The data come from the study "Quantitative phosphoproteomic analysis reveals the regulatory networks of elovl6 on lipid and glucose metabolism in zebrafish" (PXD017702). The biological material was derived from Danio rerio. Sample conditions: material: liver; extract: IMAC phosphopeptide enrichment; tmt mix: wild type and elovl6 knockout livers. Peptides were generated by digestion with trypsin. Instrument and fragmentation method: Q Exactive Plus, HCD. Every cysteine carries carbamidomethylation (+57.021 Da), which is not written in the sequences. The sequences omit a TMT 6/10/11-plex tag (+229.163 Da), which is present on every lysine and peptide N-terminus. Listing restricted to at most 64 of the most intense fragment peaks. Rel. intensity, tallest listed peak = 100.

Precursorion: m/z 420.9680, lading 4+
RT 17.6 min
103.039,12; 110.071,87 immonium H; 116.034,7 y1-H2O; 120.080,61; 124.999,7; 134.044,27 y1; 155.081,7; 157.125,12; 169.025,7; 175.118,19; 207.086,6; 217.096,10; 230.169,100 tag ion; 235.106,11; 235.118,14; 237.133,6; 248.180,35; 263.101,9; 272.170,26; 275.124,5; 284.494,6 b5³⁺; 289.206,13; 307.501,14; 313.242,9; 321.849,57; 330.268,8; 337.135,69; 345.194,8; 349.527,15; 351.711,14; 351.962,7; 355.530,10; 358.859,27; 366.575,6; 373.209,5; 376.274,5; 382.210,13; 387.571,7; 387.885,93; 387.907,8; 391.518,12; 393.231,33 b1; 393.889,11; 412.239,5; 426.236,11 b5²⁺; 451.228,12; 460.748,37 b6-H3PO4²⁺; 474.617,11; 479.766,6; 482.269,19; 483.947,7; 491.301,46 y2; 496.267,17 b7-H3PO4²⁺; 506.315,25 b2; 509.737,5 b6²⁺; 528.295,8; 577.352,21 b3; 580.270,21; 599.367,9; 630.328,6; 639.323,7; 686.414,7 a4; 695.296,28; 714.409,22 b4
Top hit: YLAHHS[+79.9663]ATKD
Estimated confidence: 98%
Mods: phosphorylation on S6; Molecular formula: C66[13C]8H116N17[15N]2O23P; Monoisotopic mass: 1679.8438 Da; Bond coverage: 8 of 9; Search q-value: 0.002; Observed mass: 1679.843 Da